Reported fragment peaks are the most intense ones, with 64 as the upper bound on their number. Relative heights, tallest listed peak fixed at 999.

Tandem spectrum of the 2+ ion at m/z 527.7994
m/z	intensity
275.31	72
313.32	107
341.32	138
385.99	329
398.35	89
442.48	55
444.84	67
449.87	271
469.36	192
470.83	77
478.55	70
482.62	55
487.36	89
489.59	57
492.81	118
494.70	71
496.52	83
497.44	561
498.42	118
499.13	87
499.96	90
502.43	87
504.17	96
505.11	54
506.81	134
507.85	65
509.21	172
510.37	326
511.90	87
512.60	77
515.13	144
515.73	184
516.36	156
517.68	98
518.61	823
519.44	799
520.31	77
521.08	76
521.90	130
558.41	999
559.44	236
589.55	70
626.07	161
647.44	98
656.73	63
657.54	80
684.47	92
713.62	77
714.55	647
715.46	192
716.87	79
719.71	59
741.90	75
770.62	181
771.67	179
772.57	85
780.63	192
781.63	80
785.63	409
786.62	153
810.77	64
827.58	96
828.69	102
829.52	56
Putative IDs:
1) VGIAGVPADQK (0.99)
Elemental formula: C46H79N13O15
Monoisotopic mass: 1053.5819 Da
Precursor error: +2.3 ppm
Share of listed intensity explained: 49%
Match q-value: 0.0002
Precursor neutral mass: 1053.584 Da
Residues the ladder does not order: P7-D9, Q10-K11
Peaks accounted for: 275.31: y2, 558.41: y5, 657.54: y6, 714.55: y7, 785.63: y8, 449.87: y9(2+), 478.55: y10(2+), 341.32: b4, 398.35: b5, 497.44: b6, 780.63: b9, 647.44: b8-H2O, 313.32: a4, 518.61: parent-H2O(2+), 498.42: b6 isotope, 559.44: y5 isotope, 715.46: y7 isotope, 781.63: b9 isotope, 786.62: y8 isotope

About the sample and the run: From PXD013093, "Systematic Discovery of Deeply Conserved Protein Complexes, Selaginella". Source species: Selaginella moellendorffii. Native extract in Tris/NaCl/NP40 buffer; SEC or triple-column ion exchange (PolyWax, PolyWax, PolyCAT) HPLC fractionation; SP3 or ultrafiltration buffer exchange, reduction/alkylation, trypsin digest, C18 desalting; 75 min data-dependent LC-MS/MS on Orbitrap Fusion/Lumos. The protein sample was treated with trypsin for digestion. Source instrument: Orbitrap Fusion Lumos. MS2 resolution: low (0.5 m/z tolerance).